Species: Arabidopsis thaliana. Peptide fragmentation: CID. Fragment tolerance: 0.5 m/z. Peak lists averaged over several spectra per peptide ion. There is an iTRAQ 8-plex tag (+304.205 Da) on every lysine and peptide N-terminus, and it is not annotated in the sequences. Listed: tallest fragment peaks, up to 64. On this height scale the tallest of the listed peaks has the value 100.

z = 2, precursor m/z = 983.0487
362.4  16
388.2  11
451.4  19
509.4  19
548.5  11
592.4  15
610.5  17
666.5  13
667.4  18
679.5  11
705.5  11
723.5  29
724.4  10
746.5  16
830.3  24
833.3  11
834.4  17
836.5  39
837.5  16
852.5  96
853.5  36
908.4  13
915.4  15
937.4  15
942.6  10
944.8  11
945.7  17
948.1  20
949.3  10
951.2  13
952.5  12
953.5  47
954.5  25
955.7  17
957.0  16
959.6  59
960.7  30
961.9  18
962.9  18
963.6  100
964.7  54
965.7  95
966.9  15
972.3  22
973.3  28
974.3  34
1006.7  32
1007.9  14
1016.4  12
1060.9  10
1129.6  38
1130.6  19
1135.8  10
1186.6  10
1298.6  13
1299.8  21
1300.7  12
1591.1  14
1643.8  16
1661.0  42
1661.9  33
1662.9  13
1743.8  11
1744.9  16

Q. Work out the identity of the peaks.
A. 451.4 is y1 +K, 666.5 is y3 +NT, 836.5 is y5 +GL, 1006.7 is y7 +GI, 1135.8 is y8 +E, 1298.6 is y9 +Y, 723.5 is y10^2 +F, 667.4 is b3 +TNF, 959.6 is b5 +YE, 1016.4 is b6 +G, 1129.6 is b7 +I, 1186.6 is b8 +G, 1299.8 is b9 +L, 942.6 is b5-17, 974.3 is p-18^2, 837.5 is y5 13C, 960.7 is b5 13C, 1007.9 is y7 13C, 1130.6 is b7 13C, 1300.7 is b9 13C

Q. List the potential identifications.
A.
#1 TNFYEGIGLNTK - almost certain

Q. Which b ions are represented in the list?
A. b3, b5, b6, b7, b8 and b9.